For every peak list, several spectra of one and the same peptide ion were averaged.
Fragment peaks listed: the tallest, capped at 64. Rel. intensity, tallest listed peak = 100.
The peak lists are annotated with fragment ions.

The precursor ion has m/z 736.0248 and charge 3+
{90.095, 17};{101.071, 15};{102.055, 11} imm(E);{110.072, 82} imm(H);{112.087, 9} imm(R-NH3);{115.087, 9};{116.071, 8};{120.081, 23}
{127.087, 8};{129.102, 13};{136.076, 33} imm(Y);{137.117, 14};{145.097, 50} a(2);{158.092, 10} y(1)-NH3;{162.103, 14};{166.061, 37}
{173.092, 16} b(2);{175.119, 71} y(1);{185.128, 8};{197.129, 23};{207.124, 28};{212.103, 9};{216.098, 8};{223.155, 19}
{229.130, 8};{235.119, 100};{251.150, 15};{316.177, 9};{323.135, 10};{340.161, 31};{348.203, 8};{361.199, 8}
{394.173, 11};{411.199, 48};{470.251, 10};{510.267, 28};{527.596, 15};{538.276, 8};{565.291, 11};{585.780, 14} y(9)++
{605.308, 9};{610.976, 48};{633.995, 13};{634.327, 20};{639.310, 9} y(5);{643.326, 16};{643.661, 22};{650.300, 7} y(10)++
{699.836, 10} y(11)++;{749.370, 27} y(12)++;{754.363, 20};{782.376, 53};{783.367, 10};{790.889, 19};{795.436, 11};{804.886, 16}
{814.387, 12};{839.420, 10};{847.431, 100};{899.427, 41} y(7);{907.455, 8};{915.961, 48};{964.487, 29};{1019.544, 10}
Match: TAPH[Acetyl]IM[Oxidation]VVERDYPATYER (very likely, 90%)
Modified residues: acetylation on H4 and oxidation on M6 | Formula: C97H148N26O31S | Calculated monoisotopic mass: 2205.0525 Da | Intensity explained: 27% | Protein: Respiratory nitrate reductase 1 alpha chain (narG, P09152) | Location: 882-899 | Species: Escherichia coli | Stretches of unproven order: T1-A2, P3-M6, R10-D11, Y12-P13, A14-E17

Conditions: The analysed material came from Escherichia coli. Precursor fragmentation: HCD.